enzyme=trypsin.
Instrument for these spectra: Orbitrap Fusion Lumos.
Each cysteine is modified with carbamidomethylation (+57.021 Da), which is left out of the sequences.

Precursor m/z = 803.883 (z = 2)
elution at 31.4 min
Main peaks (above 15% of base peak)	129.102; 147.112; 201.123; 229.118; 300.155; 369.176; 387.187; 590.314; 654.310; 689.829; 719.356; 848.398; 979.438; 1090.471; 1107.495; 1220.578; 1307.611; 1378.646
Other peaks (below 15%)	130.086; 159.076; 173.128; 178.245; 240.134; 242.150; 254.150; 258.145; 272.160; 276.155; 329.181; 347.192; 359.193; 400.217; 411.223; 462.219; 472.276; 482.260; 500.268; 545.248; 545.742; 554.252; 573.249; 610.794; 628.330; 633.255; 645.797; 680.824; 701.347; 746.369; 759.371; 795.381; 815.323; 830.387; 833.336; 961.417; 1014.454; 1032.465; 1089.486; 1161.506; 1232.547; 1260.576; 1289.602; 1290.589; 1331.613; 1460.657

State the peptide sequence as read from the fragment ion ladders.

Given a precursor m/z of 803.883 and a charge of 2+, the neutral mass equals 1605.751 Da.

y series, C-terminal residue first, counted from water plus a proton (19.018):
y1 147.112: +128.094 = K
y2 276.155: +129.043 = E
y3 347.192: +71.037 = A
y4 462.219: +115.027 = D
y5 590.314: +128.095 = K
y6 719.356: +129.042 = E
y7 848.398: +129.042 = E
y8 979.438: +131.040 = M
y9 1107.495: +128.057 = Q
y10 1220.578: +113.083 = L/I
y11 1307.611: +87.033 = S
y12 1378.646: +71.035 = A
From the end of the y ladder to the whole peptide (MH+): 228.11 = a gap that may be D + L/I, or E + V, or M + P (this step gives no order)

b ladder (N-terminus first), start = proton (1.007):
b2 229.118: +228.111 = a gap that may be D + L/I, or E + V, or M + P (this step gives no order)
b3 300.155: +71.037 = A
b4 387.187: +87.032 = S
b5 500.268: +113.081 = L/I
b6 628.330: +128.062 = Q
b7 759.371: +131.041 = M
b 1260.576: +501.205 = unidentified residues
b 1331.613: +71.037 = A
b 1460.657: +129.044 = E
Last b -> MH+ - H2O (whole peptide): 128.09 = K

So far the sequence reads [228.111 Da]ASLQMEEKDAEK, with masses in place of the unread parts. Read L as L or I.

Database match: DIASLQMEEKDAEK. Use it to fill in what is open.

The gap of 228.111 is DI, calculated 228.111.
Peptide mass: 1605.756 Da (calculated).

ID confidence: confident
Peaks accounted for: [(129.102, "y1-H2O"), (130.086, "y1-NH3"), (147.112, "y1"), (159.076, "internal AS"), (201.123, "a2"), (229.118, "b2"), (242.150, "internal LQ"), (258.145, "y2-H2O"), (272.160, "a3"), (276.155, "y2"), (300.155, "b3"), (329.181, "y3-H2O"), (347.192, "y3"), (359.193, "a4"), (369.176, "b4-H2O"), (387.187, "b4"), (400.217, "internal ASLQ"), (462.219, "y4"), (472.276, "a5"), (482.260, "b5-H2O"), (500.268, "b5"), (545.248, "y9-H2O^2+"), (545.742, "y9-NH3^2+"), (554.252, "y9^2+"), (590.314, "y5"), (610.794, "y10^2+"), (628.330, "b6"), (645.797, "y11-NH3^2+"), (654.310, "y11^2+"), (680.824, "y12-H2O^2+"), (689.829, "y12^2+"), (701.347, "y6-H2O"), (719.356, "y6"), (746.369, "y13^2+"), (759.371, "b7"), (830.387, "y7-H2O"), (848.398, "y7"), (979.438, "y8"), (1089.486, "y9-H2O"), (1090.471, "y9-NH3"), (1107.495, "y9"), (1220.578, "y10"), (1260.576, "b11"), (1289.602, "y11-H2O"), (1290.589, "y11-NH3"), (1307.611, "y11"), (1331.613, "b12"), (1378.646, "y12"), (1460.657, "b13")]